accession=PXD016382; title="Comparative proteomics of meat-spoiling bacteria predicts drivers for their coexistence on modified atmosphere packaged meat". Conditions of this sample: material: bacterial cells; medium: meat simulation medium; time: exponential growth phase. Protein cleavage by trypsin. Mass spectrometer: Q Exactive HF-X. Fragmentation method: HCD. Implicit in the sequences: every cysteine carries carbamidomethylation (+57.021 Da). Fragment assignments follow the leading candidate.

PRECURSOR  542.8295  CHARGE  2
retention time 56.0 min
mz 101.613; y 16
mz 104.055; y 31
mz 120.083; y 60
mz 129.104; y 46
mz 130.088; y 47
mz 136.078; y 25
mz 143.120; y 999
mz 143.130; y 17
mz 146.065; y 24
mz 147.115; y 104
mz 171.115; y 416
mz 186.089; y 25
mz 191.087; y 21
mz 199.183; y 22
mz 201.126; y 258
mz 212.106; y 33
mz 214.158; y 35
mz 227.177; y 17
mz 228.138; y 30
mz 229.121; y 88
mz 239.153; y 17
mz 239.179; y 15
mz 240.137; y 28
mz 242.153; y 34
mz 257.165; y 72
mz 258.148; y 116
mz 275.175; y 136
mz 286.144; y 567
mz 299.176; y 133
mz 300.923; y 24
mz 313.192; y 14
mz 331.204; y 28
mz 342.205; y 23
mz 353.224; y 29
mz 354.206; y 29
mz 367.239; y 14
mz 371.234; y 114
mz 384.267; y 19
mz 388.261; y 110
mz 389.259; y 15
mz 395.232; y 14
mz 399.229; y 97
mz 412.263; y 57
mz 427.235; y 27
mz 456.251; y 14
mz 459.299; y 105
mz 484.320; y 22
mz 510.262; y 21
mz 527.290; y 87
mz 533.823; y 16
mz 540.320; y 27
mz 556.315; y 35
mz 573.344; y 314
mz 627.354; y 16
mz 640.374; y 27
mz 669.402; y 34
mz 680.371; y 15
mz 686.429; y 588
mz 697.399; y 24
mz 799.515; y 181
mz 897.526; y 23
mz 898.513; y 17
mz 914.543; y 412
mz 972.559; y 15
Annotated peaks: 147.115 y1, 275.175 y2, 388.261 y3, 459.299 y4, 573.344 y5, 686.429 y6, 799.515 y7, 914.543 y8, 171.115 b2, 286.144 b3, 399.229 b4, 697.399 b7, 129.104 y1-H2O, 130.088 y1-NH3, 257.165 y2-H2O, 371.234 y3-NH3, 556.315 y5-NH3, 669.402 y6-NH3, 680.371 b7-NH3, 143.120 a2, 258.148 a3, 533.823 prec-H2O++, 186.089 NA internal, 199.183 IL-CO internal, 201.126 LD-CO internal, 214.158 LQ-CO internal, 227.177 IL internal, 228.138 LN internal, 229.121 LD internal, 242.153 LQ internal, 299.176 LNA internal, 313.192 ALQ internal, 342.205 LDI internal, 412.263 ILNA internal, 427.235 NALQ internal, 456.251 DILN internal
Rank 1: GLDILNALQK
ID confidence: secure
Modified residues: none | Calculated mass: 1083.6288 Da | Mass error: +14.4 ppm | Share of listed intensity explained: 88% | Bond coverage: 8 of 9 | Neutral mass: 1083.644 Da